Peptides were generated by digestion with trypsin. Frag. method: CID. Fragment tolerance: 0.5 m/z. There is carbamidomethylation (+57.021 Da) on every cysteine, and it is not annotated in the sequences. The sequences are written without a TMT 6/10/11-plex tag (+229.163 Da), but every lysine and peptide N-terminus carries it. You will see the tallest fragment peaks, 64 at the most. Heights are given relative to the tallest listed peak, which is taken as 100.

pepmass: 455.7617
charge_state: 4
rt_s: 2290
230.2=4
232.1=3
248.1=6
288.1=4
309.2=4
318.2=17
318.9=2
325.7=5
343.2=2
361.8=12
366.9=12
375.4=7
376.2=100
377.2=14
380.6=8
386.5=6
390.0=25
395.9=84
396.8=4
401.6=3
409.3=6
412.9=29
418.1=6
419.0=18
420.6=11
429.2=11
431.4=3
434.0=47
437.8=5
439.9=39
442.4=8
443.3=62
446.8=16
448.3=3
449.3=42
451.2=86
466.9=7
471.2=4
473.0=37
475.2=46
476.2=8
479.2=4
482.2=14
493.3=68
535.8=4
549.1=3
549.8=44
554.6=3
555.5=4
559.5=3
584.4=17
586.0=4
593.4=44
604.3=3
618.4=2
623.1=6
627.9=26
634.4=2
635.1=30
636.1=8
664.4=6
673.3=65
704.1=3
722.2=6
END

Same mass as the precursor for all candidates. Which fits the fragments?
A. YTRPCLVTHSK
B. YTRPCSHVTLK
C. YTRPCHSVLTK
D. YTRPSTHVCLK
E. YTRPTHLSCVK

Pick E, YTRPTHLSCVK. How many b and y ions does each candidate match? 7 for A, 6 for B, 7 for C, 8 for D and 18 for E.

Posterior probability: 99%
Fragment annotation: 376.2 y1, 475.2 y2, 635.1 y3, 318.2 y3++, 722.2 y4, 361.8 y4++, 493.3 b6++, 549.8 b7++, 366.9 b7+++, 593.4 b8++, 395.9 b8+++, 673.3 b9++, 449.3 b9+++, 482.2 b10+++, 584.4 b8-H2O++, 451.2 precursor-H2O++++, 377.2 y1 iso1, 476.2 y2 iso1, 636.1 y3 iso1